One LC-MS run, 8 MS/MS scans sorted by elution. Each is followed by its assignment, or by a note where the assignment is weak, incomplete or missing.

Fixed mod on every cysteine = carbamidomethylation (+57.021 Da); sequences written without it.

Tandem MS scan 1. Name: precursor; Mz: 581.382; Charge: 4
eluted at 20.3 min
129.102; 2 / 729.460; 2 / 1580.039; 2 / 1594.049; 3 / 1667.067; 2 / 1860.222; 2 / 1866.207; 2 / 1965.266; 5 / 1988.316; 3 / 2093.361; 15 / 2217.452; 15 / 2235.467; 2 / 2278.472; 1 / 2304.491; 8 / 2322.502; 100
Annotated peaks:
* 729.460 = y7
* 1580.039 = y15
* 1667.067 = y16
* 1866.207 = y18
* 1965.266 = y19
* 2093.361 = y20
* 1594.049 = b15
* 2217.452 = b21
* 2322.502 = p
Candidate peptides:
#1 TKKVAKSPKKAKVAKPKKAAKS (strong)

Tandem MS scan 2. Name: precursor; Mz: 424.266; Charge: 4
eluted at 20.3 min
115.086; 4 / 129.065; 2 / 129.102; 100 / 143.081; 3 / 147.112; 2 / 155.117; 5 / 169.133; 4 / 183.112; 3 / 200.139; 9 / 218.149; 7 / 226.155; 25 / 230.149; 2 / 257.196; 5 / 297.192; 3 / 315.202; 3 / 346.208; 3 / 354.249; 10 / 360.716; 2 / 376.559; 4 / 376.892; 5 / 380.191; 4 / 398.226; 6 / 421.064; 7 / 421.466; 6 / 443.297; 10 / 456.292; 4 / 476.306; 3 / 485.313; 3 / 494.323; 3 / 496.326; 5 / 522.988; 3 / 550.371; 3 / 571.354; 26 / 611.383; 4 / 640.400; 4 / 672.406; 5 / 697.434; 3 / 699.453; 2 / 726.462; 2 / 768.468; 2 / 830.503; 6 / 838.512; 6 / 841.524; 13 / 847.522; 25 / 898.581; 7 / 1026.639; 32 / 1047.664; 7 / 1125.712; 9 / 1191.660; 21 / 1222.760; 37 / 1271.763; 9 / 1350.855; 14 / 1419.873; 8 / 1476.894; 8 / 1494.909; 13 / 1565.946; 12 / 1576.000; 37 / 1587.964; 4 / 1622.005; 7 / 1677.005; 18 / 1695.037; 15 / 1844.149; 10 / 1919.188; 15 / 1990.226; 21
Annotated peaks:
* 218.149 = y2
* 443.297 = y4
* 672.406 = y7
* 456.292 = y14+++
* 1494.909 = y16
* 1565.946 = y17
* 200.139 = b2
* 726.462 = b8
* 476.306 = b10++
* 1476.894 = b16
* 1419.873 = y15-H2O
* 183.112 = b2-NH3
* 1587.964 = b17-NH3
* 847.522 = p++
Candidate peptides:
#1 KAGAAKAKKPAGATPKKA (strong)

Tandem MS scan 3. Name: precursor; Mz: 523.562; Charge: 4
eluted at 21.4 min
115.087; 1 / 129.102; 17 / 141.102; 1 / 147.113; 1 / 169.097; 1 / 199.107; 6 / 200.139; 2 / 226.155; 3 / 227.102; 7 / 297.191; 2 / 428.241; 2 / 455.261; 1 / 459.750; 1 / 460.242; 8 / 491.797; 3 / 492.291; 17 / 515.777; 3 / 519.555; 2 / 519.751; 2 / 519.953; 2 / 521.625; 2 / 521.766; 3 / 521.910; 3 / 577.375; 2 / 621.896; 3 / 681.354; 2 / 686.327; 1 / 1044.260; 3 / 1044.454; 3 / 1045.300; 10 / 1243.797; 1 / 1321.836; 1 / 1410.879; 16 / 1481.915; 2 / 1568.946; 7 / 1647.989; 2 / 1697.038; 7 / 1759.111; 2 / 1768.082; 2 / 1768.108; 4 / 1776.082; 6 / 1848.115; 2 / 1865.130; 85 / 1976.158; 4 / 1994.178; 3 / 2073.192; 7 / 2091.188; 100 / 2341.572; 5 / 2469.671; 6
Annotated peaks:
* 297.191 = y9+++
* 621.896 = y12++
* 1410.879 = y14
* 1481.915 = y15
* 1568.946 = y16
* 1697.038 = y17
* 1768.082 = y18
* 1865.130 = y19
* 1994.178 = y20
* 227.102 = b2
* 681.354 = b7
* 200.139 = y2-H2O
* 1848.115 = y19-NH3
* 1976.158 = y20-H2O
* 199.107 = a2
* 141.102 = internal PA-CO
* 169.097 = internal PA
* 226.155 = internal PK
* 455.261 = internal PAKSA
Candidate peptides:
#1 PEPAKSAPAPKKGSKKAVTKA (very strong)

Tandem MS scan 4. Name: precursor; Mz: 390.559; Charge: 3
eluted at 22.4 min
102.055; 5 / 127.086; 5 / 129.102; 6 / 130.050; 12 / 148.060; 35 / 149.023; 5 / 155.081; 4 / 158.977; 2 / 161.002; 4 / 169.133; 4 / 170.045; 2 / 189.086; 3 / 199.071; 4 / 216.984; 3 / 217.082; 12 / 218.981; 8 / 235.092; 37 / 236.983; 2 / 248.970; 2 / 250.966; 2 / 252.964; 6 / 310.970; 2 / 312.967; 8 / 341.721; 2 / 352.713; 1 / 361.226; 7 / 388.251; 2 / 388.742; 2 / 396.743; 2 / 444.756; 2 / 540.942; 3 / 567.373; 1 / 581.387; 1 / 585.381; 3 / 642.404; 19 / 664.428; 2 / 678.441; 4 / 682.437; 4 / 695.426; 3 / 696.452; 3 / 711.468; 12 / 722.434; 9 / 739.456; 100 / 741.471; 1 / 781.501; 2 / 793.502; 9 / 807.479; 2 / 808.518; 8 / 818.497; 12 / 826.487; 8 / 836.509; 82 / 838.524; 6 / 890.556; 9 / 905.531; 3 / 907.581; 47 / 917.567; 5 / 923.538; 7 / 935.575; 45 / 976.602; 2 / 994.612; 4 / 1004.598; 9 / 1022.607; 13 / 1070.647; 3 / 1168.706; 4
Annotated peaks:
* 148.060 = y1
* 235.092 = y2
* 585.381 = b5
* 642.404 = b6
* 739.456 = b7
* 836.509 = b8
* 935.575 = b9
* 1022.607 = b10
* 130.050 = y1-H2O
* 217.082 = y2-H2O
* 567.373 = b5-H2O
* 722.434 = b7-NH3
* 361.226 = b7-H2O++
* 818.497 = b8-H2O
* 917.567 = b9-H2O
* 1004.598 = b10-H2O
* 808.518 = a8
* 907.581 = a9
* 994.612 = a10
* 127.086 = internal GP-CO
* 155.081 = internal GP
* 102.055 = E immonium
Candidate peptides:
#1 KRKATGPPVSE (very strong)

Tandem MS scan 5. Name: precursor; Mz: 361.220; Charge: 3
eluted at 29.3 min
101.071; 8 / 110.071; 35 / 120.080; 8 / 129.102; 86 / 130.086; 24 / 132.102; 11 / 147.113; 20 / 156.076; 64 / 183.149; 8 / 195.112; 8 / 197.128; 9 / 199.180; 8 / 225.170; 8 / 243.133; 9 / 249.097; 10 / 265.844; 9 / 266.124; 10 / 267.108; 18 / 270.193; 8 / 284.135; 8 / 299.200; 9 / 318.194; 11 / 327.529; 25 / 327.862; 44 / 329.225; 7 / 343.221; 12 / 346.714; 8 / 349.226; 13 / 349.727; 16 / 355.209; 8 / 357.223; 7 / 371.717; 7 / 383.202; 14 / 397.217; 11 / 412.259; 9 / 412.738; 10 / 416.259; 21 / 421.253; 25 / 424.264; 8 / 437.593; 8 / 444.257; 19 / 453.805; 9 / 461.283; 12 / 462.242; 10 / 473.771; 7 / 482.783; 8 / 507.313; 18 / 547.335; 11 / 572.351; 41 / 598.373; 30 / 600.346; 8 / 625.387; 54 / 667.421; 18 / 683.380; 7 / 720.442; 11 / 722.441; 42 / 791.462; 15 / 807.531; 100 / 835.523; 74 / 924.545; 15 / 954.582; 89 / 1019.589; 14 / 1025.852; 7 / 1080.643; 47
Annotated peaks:
* 156.076 = y1
* 284.135 = y2
* 397.217 = y3
* 270.193 = b2
* 357.223 = b3
* 444.257 = b4
* 572.351 = b5
* 343.221 = b6++
* 266.124 = y2-H2O
* 267.108 = y2-NH3
* 667.421 = b6-H2O
* 329.225 = a3
* 416.259 = a4
* 101.071 = Q immonium
* 110.071 = H immonium
Candidate peptides:
#1 RLSSKLIQH (moderate)
#2 IRSSKLIQH (very weak)
The evidence is split between these peptides.

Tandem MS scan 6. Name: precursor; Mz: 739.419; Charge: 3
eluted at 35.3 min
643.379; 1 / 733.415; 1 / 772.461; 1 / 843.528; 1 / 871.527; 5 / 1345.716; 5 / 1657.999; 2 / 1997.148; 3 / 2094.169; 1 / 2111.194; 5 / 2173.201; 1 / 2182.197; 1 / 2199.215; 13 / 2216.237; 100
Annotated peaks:
* 1345.716 = y13
* 772.461 = b6
* 871.527 = b7
* 1657.999 = b14
* 1997.148 = b18
* 2111.194 = b19
* 2094.169 = b19-NH3
* 843.528 = a7
* 733.415 = p-H2O+++
* 2216.237 = p
Candidate peptides:
#1 RRFVNVVPTFGKKKGPNANS (strong)

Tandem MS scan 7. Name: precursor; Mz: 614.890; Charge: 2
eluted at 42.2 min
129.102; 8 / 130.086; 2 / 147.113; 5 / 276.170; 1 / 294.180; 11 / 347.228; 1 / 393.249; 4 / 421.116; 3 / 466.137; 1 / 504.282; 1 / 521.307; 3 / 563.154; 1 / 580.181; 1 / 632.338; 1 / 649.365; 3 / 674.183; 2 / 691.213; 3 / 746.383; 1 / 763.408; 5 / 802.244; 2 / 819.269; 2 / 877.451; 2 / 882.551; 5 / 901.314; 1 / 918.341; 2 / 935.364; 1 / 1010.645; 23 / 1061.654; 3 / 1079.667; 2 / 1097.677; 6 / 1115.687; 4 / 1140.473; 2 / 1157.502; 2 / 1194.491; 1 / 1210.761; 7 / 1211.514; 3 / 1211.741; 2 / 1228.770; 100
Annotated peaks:
* 347.228 = y3
* 882.551 = b8
* 1010.645 = b9
* 1097.677 = b10
* 1079.667 = b10-H2O
* 1228.770 = p
Candidate peptides:
#1 NSRIKLGLKSL (weak)
#2 NSRIKLGIKSL (weak)
Leucine and isoleucine cannot be told apart here.

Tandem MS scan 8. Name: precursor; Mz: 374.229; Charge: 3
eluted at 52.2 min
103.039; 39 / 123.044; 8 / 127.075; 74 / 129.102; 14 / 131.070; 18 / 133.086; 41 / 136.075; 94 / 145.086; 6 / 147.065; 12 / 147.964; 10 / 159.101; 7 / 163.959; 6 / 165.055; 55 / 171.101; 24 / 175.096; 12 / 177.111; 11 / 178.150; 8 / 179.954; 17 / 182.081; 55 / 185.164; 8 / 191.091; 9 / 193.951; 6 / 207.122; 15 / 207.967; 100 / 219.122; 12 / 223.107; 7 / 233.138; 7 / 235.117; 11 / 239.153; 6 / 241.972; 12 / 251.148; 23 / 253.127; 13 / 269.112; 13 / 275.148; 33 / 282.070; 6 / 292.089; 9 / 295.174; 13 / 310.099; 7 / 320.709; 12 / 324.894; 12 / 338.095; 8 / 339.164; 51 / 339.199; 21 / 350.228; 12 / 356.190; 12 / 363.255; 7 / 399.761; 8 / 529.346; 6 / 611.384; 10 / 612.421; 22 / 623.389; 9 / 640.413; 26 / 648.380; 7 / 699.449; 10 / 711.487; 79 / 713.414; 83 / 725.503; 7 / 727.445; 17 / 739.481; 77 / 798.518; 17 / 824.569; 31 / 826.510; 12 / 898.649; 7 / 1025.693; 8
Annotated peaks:
* 182.081 = y1
* 269.112 = y2
* 640.413 = b5
* 320.709 = b5++
* 739.481 = b6
* 623.389 = b5-NH3
* 612.421 = a5
* 711.487 = a6
* 136.075 = Y immonium
Candidate peptides:
#1 KIREIVLSY (very strong)

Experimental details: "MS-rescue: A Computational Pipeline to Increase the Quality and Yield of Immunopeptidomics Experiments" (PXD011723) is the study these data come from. The sample analysed here came from Homo sapiens. Detergent lysis, W6/32 anti-HLA class I immunoprecipitation, acid elution, reversed-phase prefractionation pooled into two fractions (odd/even), nano-UPLC-MS/MS on Orbitrap Fusion Lumos, unspecific cleavage, label-free. Recorded for this sample: strain: Jurkat; material: cells; health: T-cell acute lymphoblastic leukemia; treatment: lysis with sodium deoxycholate; dose: 0.25% (w/v); extract: HLA class I immunoprecipitation (W6/32); fraction: pooled even fractions. A protease was not used on the sample before the peptides were measured. Spectra were acquired on Orbitrap Fusion Lumos.